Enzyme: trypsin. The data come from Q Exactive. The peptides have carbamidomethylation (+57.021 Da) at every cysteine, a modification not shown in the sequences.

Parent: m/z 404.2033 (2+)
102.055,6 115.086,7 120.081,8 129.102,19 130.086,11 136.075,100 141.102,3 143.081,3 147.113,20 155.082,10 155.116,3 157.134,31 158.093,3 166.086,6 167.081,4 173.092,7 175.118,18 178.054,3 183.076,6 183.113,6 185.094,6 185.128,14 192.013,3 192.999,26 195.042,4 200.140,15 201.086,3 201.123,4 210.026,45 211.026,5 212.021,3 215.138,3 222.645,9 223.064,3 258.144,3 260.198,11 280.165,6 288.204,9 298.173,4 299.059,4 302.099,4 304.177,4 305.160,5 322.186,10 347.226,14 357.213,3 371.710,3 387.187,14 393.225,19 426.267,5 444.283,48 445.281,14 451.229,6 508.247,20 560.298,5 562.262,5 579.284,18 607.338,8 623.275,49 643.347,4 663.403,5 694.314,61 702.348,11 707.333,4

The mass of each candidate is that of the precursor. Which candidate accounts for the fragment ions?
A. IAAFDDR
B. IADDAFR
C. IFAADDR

B; IADDAFR. b and y ions matched in the spectrum: 4 for A, 7 for B and 2 for C.

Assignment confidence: 99%
Peak annotations:
* 175.118 = y1
* 322.186 = y2
* 393.225 = y3
* 508.247 = y4
* 623.275 = y5
* 694.314 = y6
* 185.128 = b2
* 158.093 = y1-NH3
* 304.177 = y2-H2O
* 305.160 = y2-NH3
* 157.134 = a2
* 302.099 = internal ADD
* 120.081 = F immonium